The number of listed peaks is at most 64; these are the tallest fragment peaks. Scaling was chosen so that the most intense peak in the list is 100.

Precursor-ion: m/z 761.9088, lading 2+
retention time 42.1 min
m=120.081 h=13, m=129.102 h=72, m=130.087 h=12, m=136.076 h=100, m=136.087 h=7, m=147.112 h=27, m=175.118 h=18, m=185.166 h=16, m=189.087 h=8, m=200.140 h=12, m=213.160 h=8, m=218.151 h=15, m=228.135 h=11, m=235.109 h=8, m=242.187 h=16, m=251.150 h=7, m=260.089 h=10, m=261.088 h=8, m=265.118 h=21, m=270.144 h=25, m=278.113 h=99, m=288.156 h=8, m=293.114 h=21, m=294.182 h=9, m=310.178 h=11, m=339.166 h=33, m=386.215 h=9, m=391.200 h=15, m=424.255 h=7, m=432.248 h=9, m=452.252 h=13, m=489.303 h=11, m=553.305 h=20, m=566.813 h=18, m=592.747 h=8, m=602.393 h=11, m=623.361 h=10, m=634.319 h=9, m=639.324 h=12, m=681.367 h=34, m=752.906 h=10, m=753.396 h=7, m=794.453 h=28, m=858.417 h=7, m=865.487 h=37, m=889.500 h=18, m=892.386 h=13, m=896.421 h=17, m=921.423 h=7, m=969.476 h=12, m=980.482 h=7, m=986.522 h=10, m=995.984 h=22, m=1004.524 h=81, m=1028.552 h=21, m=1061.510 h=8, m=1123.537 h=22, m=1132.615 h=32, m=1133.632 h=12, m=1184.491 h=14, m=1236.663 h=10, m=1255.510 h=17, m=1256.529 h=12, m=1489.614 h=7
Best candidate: YNIKN[Deamidated]GTELGTLAK
Confidence in the match: 99%
Alternatives: none
Theoretical neutral mass: 1521.8039 Da
Backbone bonds with an ion: 8 of 13
Source protein: Adenylate kinase (adk, A0A223V2F5)
Residues: 216-229
Stretches of unproven order: Y1-N2, G6-E8, G10-L12
Fragment annotation:
136.076 → immonium Y
278.113 → b2+
1004.524 → y10+
129.102 → y1-H2O+
1132.615 → y11+
147.112 → y1+
889.500 → y9+
566.813 → y11++
242.187 → internal IK
218.151 → y2+
391.200 → b3+
130.087 → y1-NH3+
200.140 → y2-H2O+
228.135 → internal NI
602.393 → y6+
489.303 → y5+
623.361 → y12++
752.906 → parent-H2O++
986.522 → y10-H2O+
634.319 → b5+
261.088 → b2-NH3+
753.396 → parent-NH3++
921.423 → b8+

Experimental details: The material is from Maribacter sp. MAR_2009_72. Conditions of this sample: strain: MAR_2009_72 (DSM 29384); material: cells; medium: HaHa_100V with 0.3 g/L casamino acids; treatment: galactose; dose: 2 g/L; time: harvest at OD600 0.25. Protease used: trypsin. MS/MS on Q Exactive HF, fragmentation by HCD.